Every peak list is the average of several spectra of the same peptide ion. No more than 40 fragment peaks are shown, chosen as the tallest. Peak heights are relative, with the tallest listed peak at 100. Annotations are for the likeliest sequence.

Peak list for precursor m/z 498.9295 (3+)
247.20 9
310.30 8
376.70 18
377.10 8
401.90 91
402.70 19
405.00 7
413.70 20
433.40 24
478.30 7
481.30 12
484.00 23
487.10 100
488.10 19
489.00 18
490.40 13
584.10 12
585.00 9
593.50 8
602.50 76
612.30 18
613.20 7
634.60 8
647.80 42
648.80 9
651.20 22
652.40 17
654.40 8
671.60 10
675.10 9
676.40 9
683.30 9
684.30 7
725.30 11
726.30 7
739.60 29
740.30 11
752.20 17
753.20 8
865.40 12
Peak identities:
mz,ion
310.30,y2 +YK
651.20,y5 +GFH
752.20,y6 +T
376.70,y6²⁺
865.40,y7 +L
433.40,y7²⁺
602.50,y10²⁺ +PLQ
401.90,y10³⁺
612.30,b5-H2O
725.30,b6-H2O
413.70,b7-H2O²⁺
675.10,b11²⁺ or y11-H2O²⁺
753.20,y6 isotope
Top candidate: QYPLQLTGFHYK [0.99]
Calculated mass: 1493.7667 Da; Matched intensity: 43%; Cleavages seen: 5 of 11; From protein: Dimethyl sulfoxide reductase DmsA (dmsA, P18775); Protein's organism: Escherichia coli

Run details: The specimen is from Escherichia coli. Fragmentation type: CID. Fragments were measured at unit resolution, so match them within 0.5 m/z.